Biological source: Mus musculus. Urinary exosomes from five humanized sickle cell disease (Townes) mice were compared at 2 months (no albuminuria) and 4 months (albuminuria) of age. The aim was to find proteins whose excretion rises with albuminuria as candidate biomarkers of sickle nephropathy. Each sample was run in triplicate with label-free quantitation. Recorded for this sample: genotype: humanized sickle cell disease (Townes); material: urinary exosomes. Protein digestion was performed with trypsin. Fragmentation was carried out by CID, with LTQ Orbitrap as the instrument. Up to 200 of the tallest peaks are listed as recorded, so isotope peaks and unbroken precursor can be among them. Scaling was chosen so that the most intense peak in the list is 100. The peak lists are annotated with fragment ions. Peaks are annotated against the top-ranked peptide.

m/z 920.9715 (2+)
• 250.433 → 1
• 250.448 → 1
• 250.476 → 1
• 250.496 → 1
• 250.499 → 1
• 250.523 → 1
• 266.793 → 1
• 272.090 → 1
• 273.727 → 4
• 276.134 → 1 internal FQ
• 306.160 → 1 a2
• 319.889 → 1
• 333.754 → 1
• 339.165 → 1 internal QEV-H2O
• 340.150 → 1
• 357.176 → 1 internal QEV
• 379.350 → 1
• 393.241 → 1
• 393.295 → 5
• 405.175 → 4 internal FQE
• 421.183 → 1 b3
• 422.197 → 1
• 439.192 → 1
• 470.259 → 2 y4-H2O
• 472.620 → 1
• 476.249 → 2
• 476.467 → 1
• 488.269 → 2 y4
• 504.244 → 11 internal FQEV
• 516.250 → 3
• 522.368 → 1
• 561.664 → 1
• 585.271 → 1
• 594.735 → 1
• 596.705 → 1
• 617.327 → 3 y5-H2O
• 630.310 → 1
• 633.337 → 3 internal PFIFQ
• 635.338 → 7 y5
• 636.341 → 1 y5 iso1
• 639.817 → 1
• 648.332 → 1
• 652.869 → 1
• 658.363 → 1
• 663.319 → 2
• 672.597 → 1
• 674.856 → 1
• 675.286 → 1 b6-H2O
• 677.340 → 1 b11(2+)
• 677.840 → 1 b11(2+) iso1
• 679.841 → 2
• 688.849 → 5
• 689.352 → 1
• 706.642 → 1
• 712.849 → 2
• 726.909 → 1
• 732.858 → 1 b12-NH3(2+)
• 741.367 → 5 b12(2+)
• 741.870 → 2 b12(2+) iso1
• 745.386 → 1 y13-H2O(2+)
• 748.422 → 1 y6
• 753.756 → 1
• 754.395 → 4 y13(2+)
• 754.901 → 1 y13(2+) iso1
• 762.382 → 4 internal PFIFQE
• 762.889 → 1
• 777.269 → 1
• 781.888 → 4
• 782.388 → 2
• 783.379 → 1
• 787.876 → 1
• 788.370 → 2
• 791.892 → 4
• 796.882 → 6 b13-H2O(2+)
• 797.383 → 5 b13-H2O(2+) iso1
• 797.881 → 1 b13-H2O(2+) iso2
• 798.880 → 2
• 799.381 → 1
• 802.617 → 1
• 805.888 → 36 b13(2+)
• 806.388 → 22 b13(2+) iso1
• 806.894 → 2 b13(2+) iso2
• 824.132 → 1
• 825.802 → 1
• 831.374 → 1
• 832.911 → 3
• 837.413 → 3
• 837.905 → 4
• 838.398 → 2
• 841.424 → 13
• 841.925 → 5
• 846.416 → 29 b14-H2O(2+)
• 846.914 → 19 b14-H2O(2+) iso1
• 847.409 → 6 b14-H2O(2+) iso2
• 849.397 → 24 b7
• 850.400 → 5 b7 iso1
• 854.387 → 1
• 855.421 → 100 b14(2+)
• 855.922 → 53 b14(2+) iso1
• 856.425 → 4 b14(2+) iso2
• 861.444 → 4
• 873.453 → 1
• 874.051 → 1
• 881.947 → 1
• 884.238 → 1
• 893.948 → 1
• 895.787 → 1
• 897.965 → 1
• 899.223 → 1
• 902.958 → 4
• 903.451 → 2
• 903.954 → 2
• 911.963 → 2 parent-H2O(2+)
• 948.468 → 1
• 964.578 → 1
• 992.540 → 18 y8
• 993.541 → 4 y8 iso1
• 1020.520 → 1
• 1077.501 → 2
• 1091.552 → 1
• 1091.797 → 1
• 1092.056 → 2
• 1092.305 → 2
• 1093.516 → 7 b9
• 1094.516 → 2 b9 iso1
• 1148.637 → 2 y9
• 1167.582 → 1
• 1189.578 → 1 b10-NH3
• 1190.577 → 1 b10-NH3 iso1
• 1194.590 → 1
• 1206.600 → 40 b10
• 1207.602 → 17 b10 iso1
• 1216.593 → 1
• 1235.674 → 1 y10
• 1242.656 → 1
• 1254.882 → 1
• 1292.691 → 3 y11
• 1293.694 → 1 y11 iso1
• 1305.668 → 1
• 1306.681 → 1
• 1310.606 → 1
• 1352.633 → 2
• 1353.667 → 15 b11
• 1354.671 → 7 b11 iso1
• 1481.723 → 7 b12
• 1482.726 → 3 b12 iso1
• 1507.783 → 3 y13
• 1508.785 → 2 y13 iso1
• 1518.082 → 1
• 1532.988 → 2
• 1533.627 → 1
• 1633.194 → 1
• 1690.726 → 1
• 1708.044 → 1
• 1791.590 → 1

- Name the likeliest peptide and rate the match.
  WFSQGSRPFIFQEVI, 99%

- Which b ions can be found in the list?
  b3, b7, b9, b10, b11, b12, b13 and b14.

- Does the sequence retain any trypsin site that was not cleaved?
  No site was missed.

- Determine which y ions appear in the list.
  y4, y5, y6, y8, y9, y10, y11 and y13.

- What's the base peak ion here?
  For m/z 855.421, the assignment is b14(2+): the first 14 residues (WFSQGSRPFIFQEV), charge 2+.